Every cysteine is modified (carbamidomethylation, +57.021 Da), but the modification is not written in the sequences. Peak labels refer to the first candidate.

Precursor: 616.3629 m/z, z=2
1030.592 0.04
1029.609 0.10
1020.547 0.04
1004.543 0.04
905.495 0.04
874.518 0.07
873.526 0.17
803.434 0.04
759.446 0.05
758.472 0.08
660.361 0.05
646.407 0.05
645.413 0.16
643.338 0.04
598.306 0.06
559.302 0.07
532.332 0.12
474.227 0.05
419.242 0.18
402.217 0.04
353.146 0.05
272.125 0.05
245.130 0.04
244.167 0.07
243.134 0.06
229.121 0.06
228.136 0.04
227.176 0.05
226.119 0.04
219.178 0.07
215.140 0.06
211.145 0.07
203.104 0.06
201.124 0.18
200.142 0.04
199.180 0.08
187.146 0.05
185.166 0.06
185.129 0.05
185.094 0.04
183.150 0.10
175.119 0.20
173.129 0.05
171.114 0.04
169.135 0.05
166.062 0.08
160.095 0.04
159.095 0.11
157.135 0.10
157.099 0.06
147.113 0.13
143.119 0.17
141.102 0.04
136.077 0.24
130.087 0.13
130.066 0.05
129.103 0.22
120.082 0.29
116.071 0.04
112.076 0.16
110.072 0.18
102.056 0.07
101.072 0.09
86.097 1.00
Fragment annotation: 175.119 [y1+ +R], 419.242 [y3+ +PF], 532.332 [y4+ +L], 645.413 [y5+ +I], 873.526 [y7+ +DI], 1029.609 [y8+ +K[Formyl]], 203.104 [b2+ +TT], 474.227 [b4+ +K[Formyl]D], 402.217 [y3-NH3+], 185.094 [b2-H2O+], 86.097 [immonium L/I], 120.082 [immonium F]
Plausible peptides:
1. TTK[Formyl]DIILPFR: 90%
Modifications: formylation on K3
Formula: C57H94N14O16
Calculated monoisotopic mass: 1230.6972 Da
Mass error: +11.4 ppm
Cleavages seen: 7 of 9
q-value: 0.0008
Protein: AP-2 complex subunit mu (AP2M1, Q96CW1)
Protein positions: 279-288
Taxon: Homo sapiens
Precursor neutral mass: 1230.711 Da

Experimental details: The sample was sourced from Homo sapiens. Conditions of this sample: material: kidney biopsy, formalin-fixed paraffin-embedded; clinical group: focal segmental glomerulosclerosis (children). Protein cleavage by trypsin. Acquisition: HCD on Q Exactive HF.